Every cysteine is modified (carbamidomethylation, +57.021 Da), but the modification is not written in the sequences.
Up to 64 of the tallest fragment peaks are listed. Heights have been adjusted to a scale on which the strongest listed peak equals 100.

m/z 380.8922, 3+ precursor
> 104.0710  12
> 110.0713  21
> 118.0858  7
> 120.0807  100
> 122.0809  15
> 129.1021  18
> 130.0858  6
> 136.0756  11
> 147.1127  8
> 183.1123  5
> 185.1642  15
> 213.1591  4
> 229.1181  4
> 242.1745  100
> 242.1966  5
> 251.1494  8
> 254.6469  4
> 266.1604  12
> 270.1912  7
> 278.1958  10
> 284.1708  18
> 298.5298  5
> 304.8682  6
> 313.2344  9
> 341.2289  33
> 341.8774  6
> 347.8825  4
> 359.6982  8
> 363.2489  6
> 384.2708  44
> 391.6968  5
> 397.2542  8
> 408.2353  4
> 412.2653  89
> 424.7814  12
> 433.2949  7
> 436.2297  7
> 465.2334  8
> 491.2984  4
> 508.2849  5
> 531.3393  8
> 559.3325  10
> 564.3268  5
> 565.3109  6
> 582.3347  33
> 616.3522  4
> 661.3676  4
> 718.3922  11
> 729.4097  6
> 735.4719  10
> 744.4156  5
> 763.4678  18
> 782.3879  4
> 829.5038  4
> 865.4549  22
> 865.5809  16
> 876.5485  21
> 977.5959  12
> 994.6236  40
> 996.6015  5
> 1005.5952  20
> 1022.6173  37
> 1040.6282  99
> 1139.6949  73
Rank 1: RLAAFGQLHK
How sure: 99%
Alternative assignments: none close
Precursor mass error: -1.4 ppm; Matched intensity: 41%; Protein match: Interleukin enhancer-binding factor 3 (ILF3, Q12906); Species: Homo sapiens; Observed mass: 1139.655 Da
Marked peaks: {"110.07": "imm H", "120.08": "imm F", "129.10": "y1-H2O", "130.09": "y1-NH3", "147.11": "y1", "242.20": "a2", "254.65": "y4-NH3²⁺", "266.16": "y2-H2O", "270.19": "b2", "284.17": "y2", "313.23": "a3", "341.23": "b3", "384.27": "a4", "397.25": "y3", "412.27": "b4", "436.23": "int GQLH", "508.28": "y4-NH3", "531.34": "a5", "559.33": "b5", "565.31": "y5-NH3", "582.33": "y5", "616.35": "b6", "729.41": "y6", "744.42": "b7"}

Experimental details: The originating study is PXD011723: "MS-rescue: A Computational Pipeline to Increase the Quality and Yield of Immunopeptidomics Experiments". In terms of species, the sample is from Homo sapiens. Which protease was used? None; the peptides were measured undigested. Instrument | Orbitrap Fusion Lumos.